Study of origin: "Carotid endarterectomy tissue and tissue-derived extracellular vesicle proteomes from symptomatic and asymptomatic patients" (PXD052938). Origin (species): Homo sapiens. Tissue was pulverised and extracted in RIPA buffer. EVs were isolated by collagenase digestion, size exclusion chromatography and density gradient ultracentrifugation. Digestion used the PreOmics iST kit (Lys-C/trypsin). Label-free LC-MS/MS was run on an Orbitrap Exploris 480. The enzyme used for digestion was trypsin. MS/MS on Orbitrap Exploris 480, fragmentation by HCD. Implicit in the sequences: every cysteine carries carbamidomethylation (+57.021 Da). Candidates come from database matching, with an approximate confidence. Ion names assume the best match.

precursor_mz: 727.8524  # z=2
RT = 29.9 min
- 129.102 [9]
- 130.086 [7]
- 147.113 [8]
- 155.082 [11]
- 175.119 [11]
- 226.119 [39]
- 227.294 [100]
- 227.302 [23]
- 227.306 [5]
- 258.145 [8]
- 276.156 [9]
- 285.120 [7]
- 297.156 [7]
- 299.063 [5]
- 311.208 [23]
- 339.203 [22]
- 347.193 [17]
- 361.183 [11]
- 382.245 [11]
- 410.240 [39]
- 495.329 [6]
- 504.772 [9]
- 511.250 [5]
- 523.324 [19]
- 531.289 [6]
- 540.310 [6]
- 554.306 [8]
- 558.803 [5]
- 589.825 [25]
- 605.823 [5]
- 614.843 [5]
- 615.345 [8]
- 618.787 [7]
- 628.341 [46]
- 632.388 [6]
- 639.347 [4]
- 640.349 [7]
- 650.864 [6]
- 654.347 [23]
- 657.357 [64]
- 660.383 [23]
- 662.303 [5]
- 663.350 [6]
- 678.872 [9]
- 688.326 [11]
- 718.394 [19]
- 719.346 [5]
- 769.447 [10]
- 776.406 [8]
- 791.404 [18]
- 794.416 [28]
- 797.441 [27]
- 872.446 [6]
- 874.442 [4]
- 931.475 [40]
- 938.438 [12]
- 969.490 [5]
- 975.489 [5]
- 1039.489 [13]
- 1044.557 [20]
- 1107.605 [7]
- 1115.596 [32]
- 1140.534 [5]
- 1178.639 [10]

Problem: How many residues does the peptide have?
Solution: Residues: 14.

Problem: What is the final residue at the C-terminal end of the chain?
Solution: Arginine, written R.

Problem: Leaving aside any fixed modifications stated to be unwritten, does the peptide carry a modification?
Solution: Yes, the peptide bears oxidation on M7.

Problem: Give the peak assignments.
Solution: y1+ +R 175.119; y3+ +AD 361.183; y5+ +GI 531.289; y6+ +P 628.341; y7+ +Y 791.404; y8+ +M[+15.9949] 938.438; y9+ +T 1039.489; y10+ +T 1140.534; b3+ +LSG 258.145; y8-CH4SO+ 874.442; y9-CH4SO+ 975.489; y12-H2O++ 618.787; y13-H2O++ 662.303; b4-H2O+ 297.156

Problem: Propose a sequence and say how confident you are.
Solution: LSGGTTM[+15.9949]YPGIADR
Estimated probability: 0.99

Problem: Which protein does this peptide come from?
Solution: Actin, cytoplasmic 2 (ACTG1, P63261), residues 299 to 312; it is shared, with other genes numbering 4.

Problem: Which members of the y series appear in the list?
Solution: y1, y3, y5, y6, y7, y8, y9 and y10.